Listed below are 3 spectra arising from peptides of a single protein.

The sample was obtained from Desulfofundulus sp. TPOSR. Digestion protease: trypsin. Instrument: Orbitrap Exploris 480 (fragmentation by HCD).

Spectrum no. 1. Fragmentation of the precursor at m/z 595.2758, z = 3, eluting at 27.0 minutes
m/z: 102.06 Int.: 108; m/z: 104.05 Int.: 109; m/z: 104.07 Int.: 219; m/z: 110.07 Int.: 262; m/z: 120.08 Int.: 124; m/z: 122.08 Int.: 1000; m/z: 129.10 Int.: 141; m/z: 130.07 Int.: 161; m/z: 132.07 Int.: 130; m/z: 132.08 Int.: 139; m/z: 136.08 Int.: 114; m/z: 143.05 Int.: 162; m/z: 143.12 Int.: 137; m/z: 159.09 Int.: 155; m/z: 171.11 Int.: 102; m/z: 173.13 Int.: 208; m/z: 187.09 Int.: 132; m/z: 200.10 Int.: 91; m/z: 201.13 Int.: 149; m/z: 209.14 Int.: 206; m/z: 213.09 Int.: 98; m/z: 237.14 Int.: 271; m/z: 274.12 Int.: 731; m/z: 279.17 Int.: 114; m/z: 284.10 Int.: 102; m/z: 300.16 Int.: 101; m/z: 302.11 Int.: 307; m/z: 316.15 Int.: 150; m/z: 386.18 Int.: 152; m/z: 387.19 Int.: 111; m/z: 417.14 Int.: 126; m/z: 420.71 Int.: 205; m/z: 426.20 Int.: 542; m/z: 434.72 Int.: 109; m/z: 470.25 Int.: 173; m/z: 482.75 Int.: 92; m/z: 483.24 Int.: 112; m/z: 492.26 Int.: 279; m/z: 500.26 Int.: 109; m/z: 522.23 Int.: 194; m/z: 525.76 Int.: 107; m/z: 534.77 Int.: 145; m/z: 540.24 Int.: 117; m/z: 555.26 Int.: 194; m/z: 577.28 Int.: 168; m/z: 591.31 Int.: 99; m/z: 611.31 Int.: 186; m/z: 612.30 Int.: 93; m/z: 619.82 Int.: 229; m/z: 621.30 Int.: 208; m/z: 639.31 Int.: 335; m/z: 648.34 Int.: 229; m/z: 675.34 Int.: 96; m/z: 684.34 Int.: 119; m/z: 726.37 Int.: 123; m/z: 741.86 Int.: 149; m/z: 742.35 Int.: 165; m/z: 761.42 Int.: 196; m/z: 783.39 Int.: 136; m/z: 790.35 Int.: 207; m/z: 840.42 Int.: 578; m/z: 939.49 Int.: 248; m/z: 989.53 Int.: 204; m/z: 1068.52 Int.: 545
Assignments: 102.06 (imm E), 110.07 (imm H), 136.08 (imm Y), 143.12 (int. GI-CO), 159.09 (imm W), 171.11 (int. GI), 274.12 (a(2)), 284.10 (b(2)-H2O), 300.16 (int. EGI), 417.14 (b(3)), 420.71 (y(8) 2+), 470.25 (y(9) 2+), 492.26 (y(4)), 525.76 (y(10)-H2O 2+), 534.77 (y(10) 2+), 591.31 (y(11) 2+), 611.31 (y(12)-NH3 2+), 619.82 (y(12) 2+), 675.34 (y(13)-H2O 2+), 684.34 (y(13) 2+), 726.37 (y(6)), 741.86 (y(14) 2+), 742.35 (y(14) 2+ isotope), 783.39 (y(7)), 840.42 (y(8)), 939.49 (y(9)), 1068.52 (y(10))
Proposed sequence: DWDEGIEVGGPHGPYR (0.99)

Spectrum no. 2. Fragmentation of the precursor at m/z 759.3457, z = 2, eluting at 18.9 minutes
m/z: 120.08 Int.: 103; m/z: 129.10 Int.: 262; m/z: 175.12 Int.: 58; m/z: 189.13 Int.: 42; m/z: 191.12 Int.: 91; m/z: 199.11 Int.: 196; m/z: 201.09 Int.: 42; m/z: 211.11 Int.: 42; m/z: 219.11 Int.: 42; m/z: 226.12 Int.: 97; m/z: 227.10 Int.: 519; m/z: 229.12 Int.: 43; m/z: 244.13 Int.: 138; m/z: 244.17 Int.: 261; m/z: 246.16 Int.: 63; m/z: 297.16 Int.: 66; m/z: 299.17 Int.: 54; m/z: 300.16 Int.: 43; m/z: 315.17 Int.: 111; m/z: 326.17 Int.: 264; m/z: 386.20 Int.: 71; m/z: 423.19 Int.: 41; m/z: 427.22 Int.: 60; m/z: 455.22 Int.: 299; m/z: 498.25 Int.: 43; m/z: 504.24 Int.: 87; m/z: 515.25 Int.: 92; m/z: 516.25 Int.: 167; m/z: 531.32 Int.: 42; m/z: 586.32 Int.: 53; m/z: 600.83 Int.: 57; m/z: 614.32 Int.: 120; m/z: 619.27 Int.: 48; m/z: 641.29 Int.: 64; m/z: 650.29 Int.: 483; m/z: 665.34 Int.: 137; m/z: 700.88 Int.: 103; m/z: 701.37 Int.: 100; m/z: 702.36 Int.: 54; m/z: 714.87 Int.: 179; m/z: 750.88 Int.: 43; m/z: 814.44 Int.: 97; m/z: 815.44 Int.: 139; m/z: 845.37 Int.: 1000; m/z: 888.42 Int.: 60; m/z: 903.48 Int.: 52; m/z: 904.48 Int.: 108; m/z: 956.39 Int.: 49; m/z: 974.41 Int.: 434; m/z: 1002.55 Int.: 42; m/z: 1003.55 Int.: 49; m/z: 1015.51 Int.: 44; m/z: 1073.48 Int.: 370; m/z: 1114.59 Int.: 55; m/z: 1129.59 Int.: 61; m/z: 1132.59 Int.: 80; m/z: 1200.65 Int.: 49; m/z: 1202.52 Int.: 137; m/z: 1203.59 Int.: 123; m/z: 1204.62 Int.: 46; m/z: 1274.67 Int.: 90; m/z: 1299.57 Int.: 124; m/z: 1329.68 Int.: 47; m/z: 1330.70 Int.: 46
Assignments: 120.08 (imm F), 175.12 (y(1)), 191.12 (a(2)), 219.11 (b(2)), 246.16 (y(2)), 326.17 (int. PEV), 423.19 (y(7) 2+), 455.22 (int. PEVE), 504.24 (y(4)), 619.27 (y(5)), 641.29 (y(11)-H2O 2+), 650.29 (y(11) 2+), 845.37 (y(7)), 974.41 (y(8)), 1073.48 (y(9)), 1202.52 (y(10)), 1299.57 (y(11))
Proposed sequence: FAPEVEPEDEEAR (0.99)

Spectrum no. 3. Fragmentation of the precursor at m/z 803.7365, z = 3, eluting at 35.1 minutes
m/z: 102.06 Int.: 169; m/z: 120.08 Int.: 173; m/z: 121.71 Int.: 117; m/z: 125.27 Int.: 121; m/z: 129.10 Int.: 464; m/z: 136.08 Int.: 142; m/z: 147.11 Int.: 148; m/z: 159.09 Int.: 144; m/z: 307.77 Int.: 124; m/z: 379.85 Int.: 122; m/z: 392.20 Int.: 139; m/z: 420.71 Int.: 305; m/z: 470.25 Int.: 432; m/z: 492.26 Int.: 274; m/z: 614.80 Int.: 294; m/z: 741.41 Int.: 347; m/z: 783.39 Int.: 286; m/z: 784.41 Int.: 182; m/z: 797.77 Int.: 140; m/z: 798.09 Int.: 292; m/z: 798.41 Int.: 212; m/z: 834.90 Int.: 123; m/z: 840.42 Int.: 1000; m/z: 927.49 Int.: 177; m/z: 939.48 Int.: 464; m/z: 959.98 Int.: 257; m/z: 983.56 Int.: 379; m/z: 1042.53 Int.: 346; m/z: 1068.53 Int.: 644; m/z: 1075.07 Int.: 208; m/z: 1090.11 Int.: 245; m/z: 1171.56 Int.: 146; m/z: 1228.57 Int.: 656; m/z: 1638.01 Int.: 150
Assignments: 102.06 (imm E), 136.08 (imm Y), 159.09 (imm W), 392.20 (y(7) 2+), 420.71 (y(8) 2+), 470.25 (y(9) 2+), 492.26 (y(4)), 614.80 (b(10) 2+), 741.41 (b(6)), 783.39 (y(7)), 834.90 (y(15) 2+), 840.42 (y(8)), 927.49 (b(7)), 939.48 (y(9)), 1042.53 (b(8)), 1068.53 (y(10)), 1171.56 (b(9)), 1228.57 (b(10))
Proposed sequence: RWLGLDWDEGIEVGGPHGPYR (0.99)

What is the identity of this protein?
Glutamate--tRNA ligase (gltX, A0A1M6G3F8, Desulfofundulus thermosubterraneus).

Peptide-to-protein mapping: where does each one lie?
RWLGLDWDEGIEVGGPHGPYR (63-83), DWDEGIEVGGPHGPYR (68-83), FAPEVEPEDEEAR (385-397).

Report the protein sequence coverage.
They cover 7% of the protein, 34 of its 482 residues.